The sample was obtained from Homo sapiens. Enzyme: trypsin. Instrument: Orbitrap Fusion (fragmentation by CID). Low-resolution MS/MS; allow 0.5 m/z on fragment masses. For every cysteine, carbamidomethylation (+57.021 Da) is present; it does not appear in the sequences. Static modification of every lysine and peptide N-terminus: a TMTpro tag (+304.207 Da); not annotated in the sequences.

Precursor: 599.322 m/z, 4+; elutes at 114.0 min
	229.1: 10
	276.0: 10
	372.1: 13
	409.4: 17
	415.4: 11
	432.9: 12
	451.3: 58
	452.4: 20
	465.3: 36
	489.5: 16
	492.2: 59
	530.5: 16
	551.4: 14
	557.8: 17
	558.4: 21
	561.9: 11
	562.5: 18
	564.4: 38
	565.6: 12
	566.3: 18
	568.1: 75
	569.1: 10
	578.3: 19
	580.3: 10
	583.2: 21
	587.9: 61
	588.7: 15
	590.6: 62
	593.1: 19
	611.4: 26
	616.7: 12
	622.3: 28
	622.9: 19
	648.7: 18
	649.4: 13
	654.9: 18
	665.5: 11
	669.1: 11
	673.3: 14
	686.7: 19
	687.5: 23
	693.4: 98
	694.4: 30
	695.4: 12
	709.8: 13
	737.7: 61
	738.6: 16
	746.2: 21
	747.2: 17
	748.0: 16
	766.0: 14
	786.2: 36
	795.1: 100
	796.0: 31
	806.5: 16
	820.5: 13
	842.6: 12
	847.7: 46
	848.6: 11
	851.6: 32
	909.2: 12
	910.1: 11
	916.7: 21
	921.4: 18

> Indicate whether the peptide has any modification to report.
Negative.

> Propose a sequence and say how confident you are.
CIDLDTEEHIYHLK - high, 99%

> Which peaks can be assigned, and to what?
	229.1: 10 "n/a"
	276.0: 10 "n/a"
	372.1: 13 "n/a"
	409.4: 17 "n/a"
	415.4: 11 "n/a"
	432.9: 12 "n/a"
	451.3: 58 "y1"
	452.4: 20 "y1 isotope"
	465.3: 36 "b1"
	489.5: 16 "y5^2+"
	492.2: 59 "y9^3+"
	530.5: 16 "n/a"
	551.4: 14 "n/a"
	557.8: 17 "n/a"
	558.4: 21 "n/a"
	561.9: 11 "n/a"
	562.5: 18 "n/a"
	564.4: 38 "y2"
	565.6: 12 "y2 isotope"
	566.3: 18 "n/a"
	568.1: 75 "y11^3+"
	569.1: 10 "n/a"
	578.3: 19 "b2"
	580.3: 10 "n/a"
	583.2: 21 "n/a"
	587.9: 61 "n/a"
	588.7: 15 "n/a"
	590.6: 62 "n/a"
	593.1: 19 "n/a"
	611.4: 26 "n/a"
	616.7: 12 "n/a"
	622.3: 28 "n/a"
	622.9: 19 "n/a"
	648.7: 18 "n/a"
	649.4: 13 "n/a"
	654.9: 18 "n/a"
	665.5: 11 "n/a"
	669.1: 11 "n/a"
	673.3: 14 "n/a"
	686.7: 19 "n/a"
	687.5: 23 "n/a"
	693.4: 98 "b3"
	694.4: 30 "b3 isotope"
	695.4: 12 "n/a"
	709.8: 13 "n/a"
	737.7: 61 "y9^2+"
	738.6: 16 "n/a"
	746.2: 21 "n/a"
	747.2: 17 "n/a"
	748.0: 16 "n/a"
	766.0: 14 "b10^2+"
	786.2: 36 "n/a"
	795.1: 100 "y10^2+"
	796.0: 31 "n/a"
	806.5: 16 "b4"
	820.5: 13 "n/a"
	842.6: 12 "n/a"
	847.7: 46 "b11^2+"
	848.6: 11 "n/a"
	851.6: 32 "y11^2+"
	909.2: 12 "y12^2+"
	910.1: 11 "n/a"
	916.7: 21 "n/a"
	921.4: 18 "b5"

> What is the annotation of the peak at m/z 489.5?
Ion y5^2+ is the peak at m/z 489.5: the last 5 residues (IYHLK), charge 2+.

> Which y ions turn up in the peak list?
y1, y2, y5, y9, y10, y11 and y12.

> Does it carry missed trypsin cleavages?
Zero missed sites.

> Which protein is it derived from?
Oxysterol-binding protein-related protein 3 (OSBPL3, Q9H4L5), residues 114 to 127.